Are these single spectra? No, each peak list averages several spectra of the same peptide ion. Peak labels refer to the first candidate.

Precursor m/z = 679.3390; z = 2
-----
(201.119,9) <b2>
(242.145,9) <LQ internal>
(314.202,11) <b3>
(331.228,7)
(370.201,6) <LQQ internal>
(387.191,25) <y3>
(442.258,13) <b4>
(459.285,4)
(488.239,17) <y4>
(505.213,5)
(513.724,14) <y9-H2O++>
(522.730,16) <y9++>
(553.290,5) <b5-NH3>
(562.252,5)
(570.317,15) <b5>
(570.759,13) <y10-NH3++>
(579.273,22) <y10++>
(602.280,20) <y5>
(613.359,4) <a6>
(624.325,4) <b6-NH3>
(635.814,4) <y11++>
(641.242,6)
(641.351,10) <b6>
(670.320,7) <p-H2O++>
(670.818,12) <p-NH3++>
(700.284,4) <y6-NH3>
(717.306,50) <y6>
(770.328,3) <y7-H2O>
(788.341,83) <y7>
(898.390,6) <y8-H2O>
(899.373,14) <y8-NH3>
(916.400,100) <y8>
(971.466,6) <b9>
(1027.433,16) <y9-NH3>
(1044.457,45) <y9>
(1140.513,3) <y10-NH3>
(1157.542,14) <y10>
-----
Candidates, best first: {"SLLQQAN(+0.98)NTPDR": "good", "SLLQQANN(+0.98)TPDR": "speculative"}
These differ only in where the modification sits.
Mods: deamidation on N7; Explained intensity: 96%; Residues the ladder does not order: P10-R12

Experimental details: The biological material was derived from Zea mays. Peptides were fragmented with CID.